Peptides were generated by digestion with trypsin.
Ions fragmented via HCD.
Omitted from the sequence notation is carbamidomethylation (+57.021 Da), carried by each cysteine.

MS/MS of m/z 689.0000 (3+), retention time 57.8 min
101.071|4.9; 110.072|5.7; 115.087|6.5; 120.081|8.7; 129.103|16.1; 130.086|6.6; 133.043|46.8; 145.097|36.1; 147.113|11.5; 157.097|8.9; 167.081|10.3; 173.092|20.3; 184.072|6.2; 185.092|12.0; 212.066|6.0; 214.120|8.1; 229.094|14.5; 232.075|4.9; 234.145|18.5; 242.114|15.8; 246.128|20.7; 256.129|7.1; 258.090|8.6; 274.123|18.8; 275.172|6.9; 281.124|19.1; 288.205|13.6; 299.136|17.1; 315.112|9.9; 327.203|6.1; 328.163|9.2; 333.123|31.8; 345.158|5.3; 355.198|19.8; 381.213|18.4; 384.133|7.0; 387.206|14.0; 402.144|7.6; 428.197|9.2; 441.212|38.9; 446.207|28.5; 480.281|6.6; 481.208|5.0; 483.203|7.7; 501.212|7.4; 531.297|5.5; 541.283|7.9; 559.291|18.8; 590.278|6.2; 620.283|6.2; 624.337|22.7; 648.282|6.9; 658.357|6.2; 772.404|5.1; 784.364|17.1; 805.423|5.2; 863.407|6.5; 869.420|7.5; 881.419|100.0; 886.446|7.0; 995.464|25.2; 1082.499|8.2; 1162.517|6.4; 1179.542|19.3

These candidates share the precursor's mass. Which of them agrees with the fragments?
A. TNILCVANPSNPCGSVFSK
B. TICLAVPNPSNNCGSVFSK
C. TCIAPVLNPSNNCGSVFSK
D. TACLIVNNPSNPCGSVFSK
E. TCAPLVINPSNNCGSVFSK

TACLIVNNPSNPCGSVFSK, choice D. Matching b and y ions: 14 for A, 8 for B, 7 for C, 19 for D and 7 for E.

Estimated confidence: 99%
Ions assigned: 120.081 -> imm F, 129.103 -> y1-H2O, 130.086 -> y1-NH3, 133.043 -> imm C(cam), 145.097 -> a2, 147.113 -> y1, 157.097 -> internal-PS-CO, 167.081 -> internal-PS-H2O, 173.092 -> b2, 185.092 -> internal-PS, 214.120 -> internal-VN, 229.094 -> internal-NN, 232.075 -> internal-AC, 234.145 -> y2, 246.128 -> internal-CL-CO, 258.090 -> internal-PC, 274.123 -> internal-CL, 281.124 -> internal-NPS-H2O, 299.136 -> internal-NPS, 315.112 -> b3-H2O, 327.203 -> internal-IVN, 328.163 -> internal-VNN, 333.123 -> b3, 345.158 -> internal-ACL, 381.213 -> y3, 387.206 -> internal-CLI, 402.144 -> internal-PCGS, 428.197 -> b4-H2O, 441.212 -> y8 2+, 446.207 -> b4, 480.281 -> y4, 501.212 -> internal-PCGSV, 531.297 -> a5, 541.283 -> b5-H2O, 559.291 -> b5, 590.278 -> y11 2+, 624.337 -> y6, 648.282 -> internal-PCGSVF, 658.357 -> b6, 772.404 -> b7, 784.364 -> y7, 863.407 -> y8-H2O, 869.420 -> b8-NH3, 881.419 -> y8, 886.446 -> b8, 995.464 -> y9, 1082.499 -> y10, 1162.517 -> y11-NH3, 1179.542 -> y11